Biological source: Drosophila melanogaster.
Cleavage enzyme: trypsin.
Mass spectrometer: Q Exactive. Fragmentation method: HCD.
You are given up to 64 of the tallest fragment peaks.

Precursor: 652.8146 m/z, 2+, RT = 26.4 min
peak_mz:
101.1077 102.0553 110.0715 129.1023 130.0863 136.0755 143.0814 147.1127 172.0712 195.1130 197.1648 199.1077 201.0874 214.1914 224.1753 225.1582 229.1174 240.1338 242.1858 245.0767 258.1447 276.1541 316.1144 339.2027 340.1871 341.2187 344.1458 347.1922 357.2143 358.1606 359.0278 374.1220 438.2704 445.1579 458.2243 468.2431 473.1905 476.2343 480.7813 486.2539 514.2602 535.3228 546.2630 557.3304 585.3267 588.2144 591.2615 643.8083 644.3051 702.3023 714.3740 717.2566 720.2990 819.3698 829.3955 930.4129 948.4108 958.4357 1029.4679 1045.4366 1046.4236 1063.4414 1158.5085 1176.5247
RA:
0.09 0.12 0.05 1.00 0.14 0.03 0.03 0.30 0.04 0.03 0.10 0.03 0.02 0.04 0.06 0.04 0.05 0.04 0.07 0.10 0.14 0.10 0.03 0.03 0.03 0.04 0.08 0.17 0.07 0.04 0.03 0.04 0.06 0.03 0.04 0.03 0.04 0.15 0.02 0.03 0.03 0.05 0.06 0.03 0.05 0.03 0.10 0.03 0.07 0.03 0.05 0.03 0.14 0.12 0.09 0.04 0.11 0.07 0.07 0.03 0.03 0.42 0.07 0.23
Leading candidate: KLDEVEDEAEK
Match probability: 99%
Alternative assignments: none
Modified residues: none; Mass error: +0.2 ppm; Intensity explained: 87%; Bonds covered: 10 of 10
Annotated peaks: a1+ at 101.11, imm(E) at 102.06, y1-H2O+ at 129.10, y1-NH3+ at 130.09, y1+ at 147.11, internal EA at 201.09, a2+ at 214.19, b2-H2O+ at 224.18, b2-NH3+ at 225.16, internal LD at 229.12, b2+ at 242.19, internal DE at 245.08, y2-H2O+ at 258.14, y2+ at 276.15, internal DEA at 316.11, b3-H2O+ at 339.20, b3-NH3+ at 340.19, internal DEV at 344.15, y3+ at 347.19, b3+ at 357.21, internal LDE at 358.16, internal EDE at 374.12, internal EDEA at 445.16, y4-H2O+ at 458.22, b4-H2O+ at 468.24, internal DEVE at 473.19, y4+ at 476.23, b4+ at 486.25, a5+ at 557.33, b5+ at 585.33, y5+ at 591.26, precursor-H2O++ at 643.81, precursor-NH3++ at 644.31, y6-H2O+ at 702.30, b6+ at 714.37, y6+ at 720.30, y7+ at 819.37, b7+ at 829.40, y8-H2O+ at 930.41, y8+ at 948.41, b8+ at 958.44, b9+ at 1029.47, y9-H2O+ at 1045.44, y9-NH3+ at 1046.42, y9+ at 1063.44, b10+ at 1158.51, y10+ at 1176.52